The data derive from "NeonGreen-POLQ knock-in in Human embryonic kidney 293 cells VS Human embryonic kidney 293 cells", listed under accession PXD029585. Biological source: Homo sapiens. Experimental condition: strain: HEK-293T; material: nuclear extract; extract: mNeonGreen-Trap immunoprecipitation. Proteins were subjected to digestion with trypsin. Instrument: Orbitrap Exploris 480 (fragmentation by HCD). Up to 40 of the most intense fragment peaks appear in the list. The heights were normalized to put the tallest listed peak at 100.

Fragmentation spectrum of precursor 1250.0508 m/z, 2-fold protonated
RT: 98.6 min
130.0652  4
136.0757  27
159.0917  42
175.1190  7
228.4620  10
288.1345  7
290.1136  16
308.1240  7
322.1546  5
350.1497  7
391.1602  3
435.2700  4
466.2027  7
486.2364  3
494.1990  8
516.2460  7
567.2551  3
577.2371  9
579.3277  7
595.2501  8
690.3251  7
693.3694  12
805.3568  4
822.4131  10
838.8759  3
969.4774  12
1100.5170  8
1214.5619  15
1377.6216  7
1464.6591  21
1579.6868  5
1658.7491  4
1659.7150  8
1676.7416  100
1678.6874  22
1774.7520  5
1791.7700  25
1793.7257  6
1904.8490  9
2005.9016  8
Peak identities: {"136.0757": "immonium Y", "159.0917": "immonium W", "175.1190": "y1", "288.1345": "internal WT", "290.1136": "b3-H2O", "308.1240": "b3", "322.1546": "internal YW-CO", "350.1497": "internal YW", "391.1602": "internal FEN", "435.2700": "y3", "494.1990": "b4", "516.2460": "internal WTLD", "567.2551": "a5", "577.2371": "b5-H2O", "579.3277": "y5", "595.2501": "b5", "690.3251": "b6-H2O", "693.3694": "y6", "805.3568": "b7-H2O", "822.4131": "y7", "838.8759": "y14++", "969.4774": "y8", "1100.5170": "y9", "1214.5619": "y10", "1377.6216": "y11", "1464.6591": "y12", "1579.6868": "y13", "1658.7491": "y14-H2O", "1659.7150": "y14-NH3", "1676.7416": "y14", "1774.7520": "y15-NH3", "1791.7700": "y15", "1904.8490": "y16", "2005.9016": "y17"}
Best hit: GSYWTLDPDSYNMFENGSFLR
Confidence in the match: firm, 99%
Modifications: none
Chemical formula: C113H155N27O36S
Mass error: +0.9 ppm
Bond coverage: 16 of 20
Order not fixed by the main ion series: G1-Y3, G17-S18, F19-L20